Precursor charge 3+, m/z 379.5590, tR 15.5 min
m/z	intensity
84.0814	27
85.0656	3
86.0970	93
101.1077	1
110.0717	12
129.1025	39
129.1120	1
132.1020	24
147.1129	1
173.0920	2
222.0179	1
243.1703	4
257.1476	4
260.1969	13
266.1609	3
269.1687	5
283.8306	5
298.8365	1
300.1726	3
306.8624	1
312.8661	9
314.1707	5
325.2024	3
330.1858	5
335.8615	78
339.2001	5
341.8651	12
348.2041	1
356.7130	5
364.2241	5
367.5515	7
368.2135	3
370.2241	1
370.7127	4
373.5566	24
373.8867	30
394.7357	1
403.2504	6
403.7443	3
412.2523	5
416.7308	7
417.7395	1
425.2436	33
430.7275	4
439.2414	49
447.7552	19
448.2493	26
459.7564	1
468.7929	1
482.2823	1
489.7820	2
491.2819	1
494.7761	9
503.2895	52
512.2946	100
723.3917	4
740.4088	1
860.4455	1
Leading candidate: AERRNIHKL
Match probability: 0.99
Next best: none close
Modified residues: none
Molecular formula: C48H85N19O13
Precursor error: -2.0 ppm
Intensity explained: 49%
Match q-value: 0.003
Protein match: Proteasome subunit alpha type-4 (PSMA4, P25789)
Organism: Homo sapiens
Interpreted peaks:
84.0814  Imm-K-NH3
86.0970  Imm-L/I
101.1077  Imm-K
110.0717  Imm-H
129.1120  Imm-R
132.1020  y1
173.0920  a2
243.1703  y2-NH3
257.1476  b4²⁺
260.1969  y2
266.1609  HK internal
312.8661  y7³⁺
314.1707  b5²⁺
370.7127  b6²⁺
373.5566  precursor-H2O³⁺
373.8867  precursor-NH3³⁺
430.7275  b7-NH3²⁺
439.2414  b7²⁺
468.7929  y7²⁺
494.7761  b8-NH3²⁺
503.2895  b8²⁺
723.3917  b6-NH3
740.4088  b6
860.4455  b7-NH3

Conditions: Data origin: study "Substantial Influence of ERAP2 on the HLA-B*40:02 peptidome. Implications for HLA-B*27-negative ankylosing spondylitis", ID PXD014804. Taxonomy: Homo sapiens. The study asks how the aminopeptidase ERAP2 shapes the peptide repertoire presented by HLA-B*40:02, an MHC class I allele linked to ankylosing spondylitis. HLA-B*40:02-bound peptides from wild-type and CRISPR ERAP2-knockout C1R-B*40:02 transfectant cells were compared by label-free quantitative LC-MS/MS, with three independent preparations per cell line. Experimental condition: strain: HMy2.C1R transfected with HLA-B*40:02; material: B lymphoblastoid cells; extract: HLA class I-bound peptides (W6/32 immunoaffinity, acid elution). Data were acquired on peptides that had not been treated with a protease. Measured on Q Exactive (HCD).